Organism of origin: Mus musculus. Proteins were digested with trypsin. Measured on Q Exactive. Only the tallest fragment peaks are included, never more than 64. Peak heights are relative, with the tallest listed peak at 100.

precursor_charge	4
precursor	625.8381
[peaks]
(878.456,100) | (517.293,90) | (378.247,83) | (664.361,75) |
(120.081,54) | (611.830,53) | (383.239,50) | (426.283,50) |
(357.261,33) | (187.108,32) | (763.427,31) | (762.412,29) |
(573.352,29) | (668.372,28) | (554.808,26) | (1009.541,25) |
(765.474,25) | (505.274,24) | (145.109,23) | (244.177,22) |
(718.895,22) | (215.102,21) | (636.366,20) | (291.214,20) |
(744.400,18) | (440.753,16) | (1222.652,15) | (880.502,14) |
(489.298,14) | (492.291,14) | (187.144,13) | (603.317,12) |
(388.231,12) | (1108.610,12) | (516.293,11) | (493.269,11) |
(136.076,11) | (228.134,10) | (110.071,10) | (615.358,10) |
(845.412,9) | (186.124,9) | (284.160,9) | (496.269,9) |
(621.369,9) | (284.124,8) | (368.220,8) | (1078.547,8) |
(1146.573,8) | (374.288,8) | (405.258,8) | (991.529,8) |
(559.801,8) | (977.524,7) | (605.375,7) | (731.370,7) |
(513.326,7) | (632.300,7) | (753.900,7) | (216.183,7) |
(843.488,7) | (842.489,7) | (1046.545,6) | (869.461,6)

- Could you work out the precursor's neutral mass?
  The neutral mass is 2499.323 Da, from (m/z − 1.00728) × 4.

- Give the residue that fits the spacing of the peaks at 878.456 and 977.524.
  Spacing 99.068 -> valine (V), residue mass 99.068.

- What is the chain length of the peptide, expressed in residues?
  The peptide has 18 residues.

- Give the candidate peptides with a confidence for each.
  [+144.1021]-VIC[+57.0215]FVDVSTLNVEDK[+144.1021]DSK[+144.1021] 99%

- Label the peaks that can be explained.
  [(291.21, "y1"), (378.25, "y2"), (493.27, "y3"), (765.47, "y4"), (383.24, "y4^2"), (880.50, "y5"), (440.75, "y5^2"), (1009.54, "y6"), (505.27, "y6^2"), (1108.61, "y7"), (554.81, "y7^2"), (1222.65, "y8"), (611.83, "y8^2"), (668.37, "y9^2"), (718.90, "y10^2"), (762.41, "y11^2"), (869.46, "y13^2"), (244.18, "b1"), (357.26, "b2"), (517.29, "b3"), (664.36, "b4"), (763.43, "b5"), (878.46, "b6"), (977.52, "b7"), (991.53, "y6-H2O"), (496.27, "y6-H2O^2"), (603.32, "y8-NH3^2"), (753.90, "y11-NH3^2"), (1046.55, "b8-H2O"), (216.18, "a1"), (489.30, "a3"), (636.37, "a4"), (187.11, "internal VS"), (215.10, "internal VD"), (228.13, "internal LN"), (388.23, "internal DK[+144.1021]"), (632.30, "internal EDK[+144.1021]D"), (120.08, "imm F"), (145.11, "cleaved tag")]

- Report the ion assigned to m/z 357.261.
  m/z 357.261 is labelled b2, which refers to the first 2 residues (VI), charge 1+.